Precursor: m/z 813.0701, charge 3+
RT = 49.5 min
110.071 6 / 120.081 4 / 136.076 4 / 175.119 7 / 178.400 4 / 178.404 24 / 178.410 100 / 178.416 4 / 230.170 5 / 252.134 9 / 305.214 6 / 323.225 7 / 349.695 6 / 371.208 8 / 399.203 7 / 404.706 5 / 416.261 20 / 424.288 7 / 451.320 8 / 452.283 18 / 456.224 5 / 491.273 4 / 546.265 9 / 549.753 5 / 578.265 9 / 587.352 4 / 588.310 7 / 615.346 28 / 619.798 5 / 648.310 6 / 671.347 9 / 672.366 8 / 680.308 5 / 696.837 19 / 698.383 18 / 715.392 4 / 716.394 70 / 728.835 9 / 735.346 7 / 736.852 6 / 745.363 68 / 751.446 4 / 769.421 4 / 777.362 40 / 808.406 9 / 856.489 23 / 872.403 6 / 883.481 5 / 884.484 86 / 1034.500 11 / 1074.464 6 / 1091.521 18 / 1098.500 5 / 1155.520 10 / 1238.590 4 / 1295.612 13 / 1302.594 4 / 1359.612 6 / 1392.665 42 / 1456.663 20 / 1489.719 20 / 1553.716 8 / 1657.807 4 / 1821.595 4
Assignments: 175.119 y1 +R | 416.261 y3 +LQ | 588.310 y5 +GD | 735.346 y6 +M(+15.99) | 872.403 y7 +H | 1098.500 y9 +PE | 549.753 y9++ | 1155.520 y10 +G | 578.265 y10++ | 1302.594 y11 +F | 1359.612 y12 +G | 680.308 y12++ | 1456.663 y13 +P | 728.835 y13++ | 1553.716 y14 +P | 777.362 y14++ | 452.283 b1 +(+304.21)-F | 615.346 b2 +Y | 716.394 b3 +T | 884.484 b5 +PA | 671.347 y6-CH4SO | 808.406 y7-CH4SO | 1034.500 y9-CH4SO | 1091.521 y10-CH4SO | 546.265 y10-CH4SO++ | 1238.590 y11-CH4SO | 1295.612 y12-CH4SO | 648.310 y12-CH4SO++ | 1392.665 y13-CH4SO | 696.837 y13-CH4SO++ | 1489.719 y14-CH4SO | 745.363 y14-CH4SO++ | 1657.807 y16-CH4SO | 698.383 b3-H2O | 424.288 a1 | 587.352 a2 | 856.489 a5 | 252.134 internal PPG | 399.203 internal PPGF | 456.224 internal PPGFG | 110.071 H immonium | 120.081 F immonium | 136.076 Y immonium | 305.214 whole tag
Possible identities:
1. (+304.21)-FYTPAPPGFGPEHM(+15.99)GDLQR, secure, 99%
Modifications: a TMTpro tag on the N-terminus and oxidation on M14
Calculated monoisotopic mass: 2436.1857 Da
Intensity explained: 76%
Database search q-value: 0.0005
Organism: Homo sapiens
Observed mass: 2436.188 Da
Cleavage: one end was not made by the enzyme
Order not fixed by the main ion series: P4-A5, P11-E12, G15-D16, L17-Q18

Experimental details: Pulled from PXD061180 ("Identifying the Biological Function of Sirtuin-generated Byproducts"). Organism(s): Homo sapiens. Sample conditions: strain: HCT116; material: cell lysate; extract: soluble fraction after 48-58 °C heat gradient; multiplexed treatments: water control, O-acetyl-ADP-ribose, ADP-ribose, nicotinamide, NAD, AMP (1 mM each). Enzyme used for proteolysis: trypsin. The peptide ions were fragmented by HCD; the mass spectrometer was Orbitrap Fusion Lumos.